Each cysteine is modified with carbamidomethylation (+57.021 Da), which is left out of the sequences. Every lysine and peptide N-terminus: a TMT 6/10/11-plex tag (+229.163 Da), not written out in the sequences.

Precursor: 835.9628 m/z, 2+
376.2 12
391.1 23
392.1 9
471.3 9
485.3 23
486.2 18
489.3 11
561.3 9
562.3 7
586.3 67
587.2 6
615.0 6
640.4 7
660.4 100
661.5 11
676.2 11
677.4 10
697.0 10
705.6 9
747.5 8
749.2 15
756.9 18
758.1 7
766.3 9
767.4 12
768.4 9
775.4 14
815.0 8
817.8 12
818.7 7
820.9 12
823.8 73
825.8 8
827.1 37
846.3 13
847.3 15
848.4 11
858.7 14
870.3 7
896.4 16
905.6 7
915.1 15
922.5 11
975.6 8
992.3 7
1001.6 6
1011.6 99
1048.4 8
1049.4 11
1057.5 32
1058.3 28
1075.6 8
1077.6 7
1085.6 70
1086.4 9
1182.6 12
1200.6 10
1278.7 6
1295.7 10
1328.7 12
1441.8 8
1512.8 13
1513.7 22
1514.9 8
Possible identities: {"LQDYFDGNLK": 0.99}
PTMs: only the fixed ones
Theoretical neutral mass: 1669.9081 Da
Mass error: +1.8 ppm
Share of listed intensity explained: 48%
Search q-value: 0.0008
Organism: Homo sapiens
Order taken from the database: G7-N8
Ion assignments:
376.2 → y1
489.3 → y2
660.4 → y4
775.4 → y5
922.5 → y6
1085.6 → y7
1200.6 → y8
1328.7 → y9
471.3 → b2
586.3 → b3
896.4 → b5
1011.6 → b6
1182.6 → b8
1295.7 → b9
905.6 → y6-NH3
1278.7 → b9-NH3
827.1 → p-H2O++
587.2 → b3 iso1
661.5 → y4 iso1
1086.4 → y7 iso1

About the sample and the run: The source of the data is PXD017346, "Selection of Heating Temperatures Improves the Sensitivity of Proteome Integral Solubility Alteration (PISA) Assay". Biological source: Homo sapiens. Conditions of this sample: material: cell line lysate. Protease for the digest: trypsin. MS/MS on Orbitrap Fusion, fragmentation by CID. Fragments were measured at unit resolution, so match them within 0.5 m/z.